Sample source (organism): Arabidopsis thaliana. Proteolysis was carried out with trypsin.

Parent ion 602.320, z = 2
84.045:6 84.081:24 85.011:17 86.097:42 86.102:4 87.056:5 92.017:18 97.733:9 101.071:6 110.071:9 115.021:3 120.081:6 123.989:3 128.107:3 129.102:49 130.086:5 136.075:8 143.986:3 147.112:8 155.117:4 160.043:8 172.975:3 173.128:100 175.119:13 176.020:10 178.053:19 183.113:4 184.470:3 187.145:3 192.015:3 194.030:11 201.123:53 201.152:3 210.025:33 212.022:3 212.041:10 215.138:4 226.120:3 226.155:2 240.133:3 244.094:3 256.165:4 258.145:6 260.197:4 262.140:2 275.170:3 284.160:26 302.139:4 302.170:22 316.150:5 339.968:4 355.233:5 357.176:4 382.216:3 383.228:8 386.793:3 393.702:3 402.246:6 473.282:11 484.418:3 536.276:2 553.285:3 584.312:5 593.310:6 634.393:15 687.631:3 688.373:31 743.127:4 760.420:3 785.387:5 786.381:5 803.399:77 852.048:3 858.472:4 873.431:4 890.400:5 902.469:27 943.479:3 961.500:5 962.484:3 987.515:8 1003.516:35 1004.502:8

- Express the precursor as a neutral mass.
  The value is 1202.625 Da, the product of (m/z − 1.00728) and 2.

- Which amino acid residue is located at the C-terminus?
  Arginine [R].

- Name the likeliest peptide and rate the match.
  SLTVDSQAVQR - 0.99

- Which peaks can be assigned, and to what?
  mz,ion
173.13,a2
803.40,y7
201.12,b2
86.10,imm(L/I)
1003.52,y9
688.37,y6
902.47,y8
284.16,b3-H2O
302.17,b3
175.12,y1
473.28,y4
383.23,b4-H2O
402.25,y3
593.31,precursor-H2O^2
101.07,imm(Q)
84.05,imm(Q-NH3)
786.38,y7-NH3
785.39,y7-H2O
316.15,internal TVD
584.31,y5-NH3
215.14,internal LT
183.11,b2-H2O
187.15,internal LT-CO

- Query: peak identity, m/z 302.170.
  The ion b3 accounts for m/z 302.170: the first 3 residues (SLT), charge 1+.